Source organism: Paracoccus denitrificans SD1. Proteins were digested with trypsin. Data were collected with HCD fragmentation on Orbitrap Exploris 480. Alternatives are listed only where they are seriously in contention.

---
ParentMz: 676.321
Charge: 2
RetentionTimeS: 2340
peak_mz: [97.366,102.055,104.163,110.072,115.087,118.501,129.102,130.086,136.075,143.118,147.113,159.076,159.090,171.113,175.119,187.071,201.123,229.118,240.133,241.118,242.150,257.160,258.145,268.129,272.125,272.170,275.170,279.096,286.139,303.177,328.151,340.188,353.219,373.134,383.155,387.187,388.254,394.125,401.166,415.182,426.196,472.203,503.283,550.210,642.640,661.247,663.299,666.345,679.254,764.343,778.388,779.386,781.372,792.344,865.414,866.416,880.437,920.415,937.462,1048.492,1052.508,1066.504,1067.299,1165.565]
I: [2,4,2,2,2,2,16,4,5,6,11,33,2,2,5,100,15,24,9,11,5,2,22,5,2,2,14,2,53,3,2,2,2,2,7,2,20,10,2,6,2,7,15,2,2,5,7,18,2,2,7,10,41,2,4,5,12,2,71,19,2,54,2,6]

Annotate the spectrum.
mz,ion
102.06,imm. E
129.10,y1-H2O
130.09,y1-NH3
136.08,imm. Y
143.12,internal AV-CO
147.11,y1
159.08,a2
171.11,internal AV
187.07,b2
201.12,internal VE-CO
229.12,internal VE
242.15,internal LQ
257.16,y2-H2O
258.15,a3
268.13,b3-H2O
272.13,internal GVD
275.17,y2
279.10,internal DY
286.14,b3
387.19,a4
388.25,y3
394.13,internal DYD
401.17,internal EGVD
415.18,b4
472.20,b5
503.28,y4
666.35,y5
764.34,y6-NH3
781.37,y6
880.44,y7
937.46,y8
1048.49,y9-H2O
1066.50,y9
1165.57,y10

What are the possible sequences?
DAVEGVDYDLQK [very strong]

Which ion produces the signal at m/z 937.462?
What appears at m/z 937.462 is y8, namely the last 8 residues (GVDYDLQK), charge 1+.

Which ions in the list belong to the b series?
b2, b3, b4 and b5.